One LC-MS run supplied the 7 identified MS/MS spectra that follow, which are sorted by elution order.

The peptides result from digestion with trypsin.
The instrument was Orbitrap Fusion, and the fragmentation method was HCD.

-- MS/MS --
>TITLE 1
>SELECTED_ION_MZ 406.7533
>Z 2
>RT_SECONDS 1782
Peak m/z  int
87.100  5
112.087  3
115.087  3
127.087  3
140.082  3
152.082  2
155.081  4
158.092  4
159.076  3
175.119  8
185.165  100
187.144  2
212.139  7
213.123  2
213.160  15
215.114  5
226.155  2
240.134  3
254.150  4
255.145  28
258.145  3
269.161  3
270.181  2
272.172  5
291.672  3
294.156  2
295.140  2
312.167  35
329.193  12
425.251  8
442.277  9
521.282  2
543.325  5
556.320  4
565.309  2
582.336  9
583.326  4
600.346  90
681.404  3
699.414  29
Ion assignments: {"175.119": "y1 +R", "272.172": "y2 +P", "329.193": "y3 +G", "442.277": "y4 +L", "543.325": "y5 +T", "600.346": "y6 +G", "699.414": "y7 +V", "213.160": "b2 +IV", "270.181": "b3 +G", "158.092": "y1-NH3", "255.145": "y2-NH3", "312.167": "y3-NH3", "425.251": "y4-NH3", "582.336": "y6-H2O", "583.326": "y6-NH3", "291.672": "y6-H2O++", "681.404": "y7-H2O", "185.165": "a2", "127.087": "GP-CO internal", "155.081": "GP internal", "159.076": "GT internal", "240.134": "VGT-H2O internal", "258.145": "VGT internal", "112.087": "imm(R-NH3)"}
Peptide: IVGTLGPR
Confidence: 0.99
Lower-ranked matches: nothing close
Modified residues: none
Calculated mass: 811.4916 Da
Cleavages seen: 7 of 7
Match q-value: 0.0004

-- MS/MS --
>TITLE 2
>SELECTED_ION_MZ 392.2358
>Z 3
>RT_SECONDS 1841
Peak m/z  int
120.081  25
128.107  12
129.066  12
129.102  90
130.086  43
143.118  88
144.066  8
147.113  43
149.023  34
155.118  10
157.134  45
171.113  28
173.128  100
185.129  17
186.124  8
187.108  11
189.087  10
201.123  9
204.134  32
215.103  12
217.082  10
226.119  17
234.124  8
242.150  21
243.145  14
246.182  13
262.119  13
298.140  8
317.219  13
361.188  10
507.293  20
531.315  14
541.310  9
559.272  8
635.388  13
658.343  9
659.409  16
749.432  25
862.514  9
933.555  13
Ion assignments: {"147.113": "y1 +K", "246.182": "y2 +V", "507.293": "y4 +NF", "635.388": "y5 +K", "749.432": "y6 +N", "862.514": "y7 +L", "933.555": "y8 +A", "129.066": "b2 +AG", "242.150": "b3 +I", "129.102": "y1-H2O", "130.086": "y1-NH3", "361.188": "NFV internal", "120.081": "imm(F)"}
Peptide: AGIALNKNFVK
Confidence: 0.99
Lower-ranked matches: nothing close
Modified residues: none
Calculated mass: 1173.6870 Da
Cleavages seen: 8 of 10
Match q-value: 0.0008

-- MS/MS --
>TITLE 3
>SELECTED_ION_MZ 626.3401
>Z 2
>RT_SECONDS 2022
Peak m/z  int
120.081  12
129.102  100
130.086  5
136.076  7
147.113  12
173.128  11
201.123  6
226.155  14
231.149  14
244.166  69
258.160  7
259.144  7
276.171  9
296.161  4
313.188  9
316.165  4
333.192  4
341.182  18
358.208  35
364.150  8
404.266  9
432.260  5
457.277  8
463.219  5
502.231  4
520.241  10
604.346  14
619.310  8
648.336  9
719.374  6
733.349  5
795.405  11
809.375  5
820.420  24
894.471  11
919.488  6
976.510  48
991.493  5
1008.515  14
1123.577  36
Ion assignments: {"147.113": "y1 +K", "244.166": "y2 +P", "358.208": "y3 +N", "457.277": "y4 +V", "604.346": "y5 +F", "719.374": "y6 +D", "820.420": "y7 +T", "919.488": "y8 +V", "976.510": "y9 +G", "1123.577": "y10 +F", "276.171": "b2 +KF", "333.192": "b3 +G", "432.260": "b4 +V", "648.336": "b6 +TD", "795.405": "b7 +F", "894.471": "b8 +V", "1008.515": "b9 +N", "129.102": "y1-H2O", "130.086": "y1-NH3", "226.155": "y2-H2O", "341.182": "y3-NH3", "258.160": "b2-H2O", "259.144": "b2-NH3", "316.165": "b3-NH3", "991.493": "b9-NH3", "404.266": "a4", "173.128": "VT-CO internal", "201.123": "VT internal", "364.150": "TDF internal", "463.219": "VTDF internal", "120.081": "imm(F)"}
Peptide: KFGVTDFVNPK
Confidence: 0.99
Lower-ranked matches: nothing close
Modified residues: none
Calculated mass: 1250.6659 Da
Cleavages seen: 10 of 10
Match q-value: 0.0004

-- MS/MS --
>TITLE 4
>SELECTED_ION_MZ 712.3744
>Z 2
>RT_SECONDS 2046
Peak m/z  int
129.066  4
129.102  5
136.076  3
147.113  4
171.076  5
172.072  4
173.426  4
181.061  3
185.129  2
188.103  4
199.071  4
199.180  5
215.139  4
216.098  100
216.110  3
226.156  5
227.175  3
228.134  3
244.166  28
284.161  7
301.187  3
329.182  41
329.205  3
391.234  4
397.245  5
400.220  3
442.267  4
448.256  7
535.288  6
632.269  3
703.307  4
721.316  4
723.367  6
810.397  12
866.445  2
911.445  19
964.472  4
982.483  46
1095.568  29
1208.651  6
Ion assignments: {"147.113": "y1 +K", "911.445": "y7", "982.483": "y8 +A", "1095.568": "y9 +L", "1208.651": "y10 +L", "216.098": "b2 +NT", "329.182": "b3 +L", "442.267": "b4 +L", "129.102": "y1-H2O", "964.472": "y8-H2O", "199.071": "b2-NH3", "188.103": "a2", "301.187": "a3", "185.129": "LA internal", "199.180": "LL-CO internal", "215.139": "TL internal", "227.175": "LL internal", "136.076": "imm(Y)"}
Peptide: NTLLAKQDEYTK
Confidence: 0.90
Lower-ranked matches: nothing close
Modified residues: none
Calculated mass: 1422.7355 Da
Cleavages seen: 5 of 11
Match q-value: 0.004

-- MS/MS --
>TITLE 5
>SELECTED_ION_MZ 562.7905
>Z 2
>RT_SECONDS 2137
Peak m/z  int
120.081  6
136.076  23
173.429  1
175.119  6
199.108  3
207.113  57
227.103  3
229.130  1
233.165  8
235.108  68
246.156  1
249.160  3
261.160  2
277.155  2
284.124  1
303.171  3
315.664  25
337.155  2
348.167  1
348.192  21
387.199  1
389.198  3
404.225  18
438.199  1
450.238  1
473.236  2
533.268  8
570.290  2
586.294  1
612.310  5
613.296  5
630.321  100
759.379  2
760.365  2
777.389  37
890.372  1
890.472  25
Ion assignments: {"175.119": "y1 +R", "246.156": "y2 +A", "404.225": "y4 +GT", "533.268": "y5 +E", "630.321": "y6 +P", "315.664": "y6++", "777.389": "y7 +F", "389.198": "y7++", "890.472": "y8 +L", "235.108": "b2 +AY", "348.192": "b3 +L", "229.130": "y2-NH3", "387.199": "y4-NH3", "612.310": "y6-H2O", "613.296": "y6-NH3", "759.379": "y7-H2O", "760.365": "b7-H2O", "207.113": "a2", "199.108": "PE-CO internal", "227.103": "PE internal", "233.165": "LF-CO internal", "249.160": "YL-CO internal", "261.160": "LF internal", "277.155": "YL internal", "284.124": "PEG internal", "120.081": "imm(F)", "136.076": "imm(Y)"}
Peptide: AYLFPEGTAR
Confidence: 0.99
Lower-ranked matches: nothing close
Modified residues: none
Calculated mass: 1123.5662 Da
Cleavages seen: 7 of 9
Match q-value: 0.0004

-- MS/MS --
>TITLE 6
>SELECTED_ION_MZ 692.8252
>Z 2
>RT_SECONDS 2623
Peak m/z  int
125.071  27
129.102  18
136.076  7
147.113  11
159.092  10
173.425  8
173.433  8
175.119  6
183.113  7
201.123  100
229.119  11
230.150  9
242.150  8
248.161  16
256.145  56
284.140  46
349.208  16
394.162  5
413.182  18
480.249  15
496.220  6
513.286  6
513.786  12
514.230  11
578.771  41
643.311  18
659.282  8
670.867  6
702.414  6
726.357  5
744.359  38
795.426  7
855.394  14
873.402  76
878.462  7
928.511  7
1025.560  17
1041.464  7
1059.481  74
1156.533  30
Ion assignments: {"147.113": "y1 +K", "248.161": "y2 +T", "349.208": "y3 +T", "480.249": "y4 +M", "643.311": "y5 +Y", "744.359": "y6 +T", "873.402": "y7 +E", "1059.481": "y8 +W", "1156.533": "y9 +P", "578.771": "y9++", "229.119": "b2 +DI", "129.102": "y1-H2O", "230.150": "y2-H2O", "855.394": "y7-H2O", "1041.464": "y8-H2O", "201.123": "a2", "256.145": "PW-CO internal", "284.140": "PW internal", "394.162": "ETY internal", "413.182": "PWE internal", "514.230": "PWET internal", "136.076": "imm(Y)", "159.092": "imm(W)"}
Peptide: DIPWETYMTTK
Confidence: 0.99
Lower-ranked matches: nothing close
Modified residues: none
Calculated mass: 1383.6381 Da
Cleavages seen: 9 of 10
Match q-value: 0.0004

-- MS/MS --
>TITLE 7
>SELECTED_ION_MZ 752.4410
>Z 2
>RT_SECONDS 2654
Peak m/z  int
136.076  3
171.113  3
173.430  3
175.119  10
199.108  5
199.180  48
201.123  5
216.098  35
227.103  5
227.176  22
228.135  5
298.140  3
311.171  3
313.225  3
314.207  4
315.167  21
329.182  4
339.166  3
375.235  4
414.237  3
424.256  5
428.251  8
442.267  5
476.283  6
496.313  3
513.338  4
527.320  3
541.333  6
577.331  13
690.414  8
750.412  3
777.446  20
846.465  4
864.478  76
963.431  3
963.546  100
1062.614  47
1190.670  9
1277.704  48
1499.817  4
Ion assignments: {"175.119": "y1 +R", "375.235": "y3 +SL", "476.283": "y4 +T", "577.331": "y5 +T", "690.414": "y6 +L", "777.446": "y7 +S", "864.478": "y8 +S", "963.546": "y9 +V", "1062.614": "y10 +V", "1190.670": "y11 +Q", "1277.704": "y12 +S", "227.176": "b2 +LI", "314.207": "b3 +S", "442.267": "b4 +Q", "541.333": "b5 +V", "846.465": "y8-H2O", "424.256": "b4-H2O", "199.180": "a2", "513.338": "a5", "201.123": "IS internal", "216.098": "SQ internal", "228.135": "QV internal", "311.171": "ISQ-H2O internal", "315.167": "SQV internal", "329.182": "ISQ internal", "414.237": "SQVV internal", "428.251": "ISQV internal"}
Peptide: LISQVVSSLTTSLR
Confidence: 0.99
Lower-ranked matches: nothing close
Modified residues: none
Calculated mass: 1502.8668 Da
Cleavages seen: 11 of 13
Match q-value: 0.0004